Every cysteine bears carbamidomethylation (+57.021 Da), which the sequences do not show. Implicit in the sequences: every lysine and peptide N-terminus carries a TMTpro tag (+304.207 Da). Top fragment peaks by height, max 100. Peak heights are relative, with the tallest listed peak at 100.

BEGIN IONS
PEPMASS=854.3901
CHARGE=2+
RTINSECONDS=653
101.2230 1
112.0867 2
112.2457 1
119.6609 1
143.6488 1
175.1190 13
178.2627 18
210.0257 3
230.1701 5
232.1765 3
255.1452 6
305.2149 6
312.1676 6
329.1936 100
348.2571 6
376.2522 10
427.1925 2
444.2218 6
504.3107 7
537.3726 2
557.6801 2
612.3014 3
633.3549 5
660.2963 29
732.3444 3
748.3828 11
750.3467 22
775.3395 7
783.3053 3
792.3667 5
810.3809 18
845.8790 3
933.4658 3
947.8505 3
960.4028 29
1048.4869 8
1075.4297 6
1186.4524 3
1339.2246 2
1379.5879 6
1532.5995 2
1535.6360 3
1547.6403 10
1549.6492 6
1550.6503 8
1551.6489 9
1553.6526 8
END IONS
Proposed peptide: AQEDGQDSEDGPR
Probability correct: 99%
PTMs: only the fixed ones | Precursor error: -0.7 ppm | Intensity explained: 64% | Bond coverage: 9 of 12 | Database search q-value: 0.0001 | Species: Mus musculus | Precursor neutral mass: 1706.766 Da | Order not shown by the fragments: G5-Q6, S8-E9, G11-P12
Fragment ions:
y1: 175.12
y3: 329.19
y4: 444.22
y6: 660.30
y9: 960.40
y10: 1075.43
b1: 376.25
b2: 504.31
b3: 633.35
b4: 748.38
b6: 933.47
b7: 1048.49
b10: 1379.59
y2-NH3: 255.15
y3-NH3: 312.17
y4-NH3: 427.19
y11-H2O: 1186.45
a1: 348.26
prec-NH3(2+): 845.88
imm. R-NH3: 112.09
intact tag: 305.21

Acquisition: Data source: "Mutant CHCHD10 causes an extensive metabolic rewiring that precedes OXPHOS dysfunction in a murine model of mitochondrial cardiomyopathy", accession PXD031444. The origin of the sample is Mus musculus. The sample: material: heart. The proteins were cleaved with trypsin. Tandem mass spectra were obtained on Orbitrap Fusion Lumos by means of HCD fragmentation.